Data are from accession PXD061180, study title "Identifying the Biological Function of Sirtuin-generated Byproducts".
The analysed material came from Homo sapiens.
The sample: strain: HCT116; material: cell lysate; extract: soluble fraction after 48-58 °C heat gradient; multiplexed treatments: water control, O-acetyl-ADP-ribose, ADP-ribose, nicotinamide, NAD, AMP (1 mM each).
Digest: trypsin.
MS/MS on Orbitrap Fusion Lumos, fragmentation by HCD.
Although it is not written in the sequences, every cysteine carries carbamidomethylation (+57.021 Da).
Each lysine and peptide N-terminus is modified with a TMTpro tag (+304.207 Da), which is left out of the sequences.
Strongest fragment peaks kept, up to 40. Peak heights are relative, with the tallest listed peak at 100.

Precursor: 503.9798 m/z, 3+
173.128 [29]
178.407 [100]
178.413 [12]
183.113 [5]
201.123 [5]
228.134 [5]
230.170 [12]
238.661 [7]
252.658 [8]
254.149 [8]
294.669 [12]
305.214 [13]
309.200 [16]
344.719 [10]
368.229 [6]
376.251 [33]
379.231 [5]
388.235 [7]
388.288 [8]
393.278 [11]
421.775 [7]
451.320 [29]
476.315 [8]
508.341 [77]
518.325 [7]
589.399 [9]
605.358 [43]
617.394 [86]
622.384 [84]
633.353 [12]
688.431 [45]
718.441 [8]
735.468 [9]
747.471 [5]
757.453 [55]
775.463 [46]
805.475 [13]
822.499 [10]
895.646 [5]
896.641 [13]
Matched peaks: {"SL-28 internal": 173.128, "SL-18 internal": 183.113, "SL internal": 201.123, "LN internal": 228.134, "cleaved tag": 305.214, "b1": 376.251, "y1": 451.320, "a2": 476.315, "y2": 508.341, "a3": 589.399, "y3-17": 605.358, "b3": 617.394, "y3": 622.384, "b4": 688.431, "y4-17": 718.441, "y4": 735.468, "a5": 747.471, "b5-18": 757.453, "b5": 775.463, "y5-17": 805.475, "y5": 822.499}
Putative peptide: AQLASLNGK - 99%
Calculated mass: 1508.9172 Da; Matched intensity: 70%; Backbone bonds with an ion: 7 of 8; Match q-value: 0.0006; Organism: Homo sapiens